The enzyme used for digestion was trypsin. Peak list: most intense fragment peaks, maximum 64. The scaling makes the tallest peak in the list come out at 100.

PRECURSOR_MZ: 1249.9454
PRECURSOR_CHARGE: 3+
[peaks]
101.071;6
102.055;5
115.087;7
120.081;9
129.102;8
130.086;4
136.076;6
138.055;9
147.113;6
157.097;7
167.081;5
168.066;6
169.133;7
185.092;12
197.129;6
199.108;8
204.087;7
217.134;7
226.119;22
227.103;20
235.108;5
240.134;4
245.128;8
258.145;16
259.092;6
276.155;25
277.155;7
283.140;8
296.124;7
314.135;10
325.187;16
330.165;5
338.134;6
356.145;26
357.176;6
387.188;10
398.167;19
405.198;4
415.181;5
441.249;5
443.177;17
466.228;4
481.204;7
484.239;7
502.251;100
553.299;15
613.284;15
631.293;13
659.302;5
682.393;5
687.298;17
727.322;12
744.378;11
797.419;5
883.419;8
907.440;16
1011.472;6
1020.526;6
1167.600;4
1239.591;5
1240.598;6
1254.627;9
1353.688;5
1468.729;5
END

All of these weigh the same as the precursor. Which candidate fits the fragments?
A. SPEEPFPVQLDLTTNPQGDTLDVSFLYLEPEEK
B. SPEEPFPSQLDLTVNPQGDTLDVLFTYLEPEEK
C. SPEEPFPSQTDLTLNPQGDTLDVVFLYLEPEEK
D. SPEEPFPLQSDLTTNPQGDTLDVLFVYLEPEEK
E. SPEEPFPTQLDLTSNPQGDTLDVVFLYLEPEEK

A, SPEEPFPVQLDLTTNPQGDTLDVSFLYLEPEEK.

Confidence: confident, 99%
Interpreted peaks: y1 (147.113), y2 (276.155), y3 (405.198), y4 (502.251), y5 (631.293), y6 (744.378), y7 (907.440), y8 (1020.526), y9 (1167.600), y10 (1254.627), y11 (1353.688), y12 (1468.729), b2 (185.092), b3 (314.135), b4 (443.177), b6 (687.298), b8 (883.419), b9 (1011.472), b11 (1239.591), y1-H2O (129.102), y1-NH3 (130.086), y2-H2O (258.145), y3-H2O (387.188), y4-H2O (484.239), y5-H2O (613.284), b2-H2O (167.081), b3-H2O (296.124), a2 (157.097), a4 (415.181), a6 (659.302), internal-PV-CO (169.133), internal-PV (197.129), internal-PE-CO (199.108), internal-PF-CO (217.134), internal-PQ (226.119), internal-PE (227.103), internal-SF (235.108), internal-PF (245.128), internal-EE (259.092), internal-LY (277.155), internal-PQG (283.140), internal-PVQ (325.187), internal-DLT (330.165), internal-PEE-H2O (338.134), internal-PEE (356.145), internal-QLD (357.176), internal-PQGD (398.167), internal-PFPV (441.249), internal-PVQLD (553.299), internal-PFPVQL (682.393), immonium Q (101.071), immonium E (102.055), immonium F (120.081), immonium Y (136.076), b11 13C (1240.598)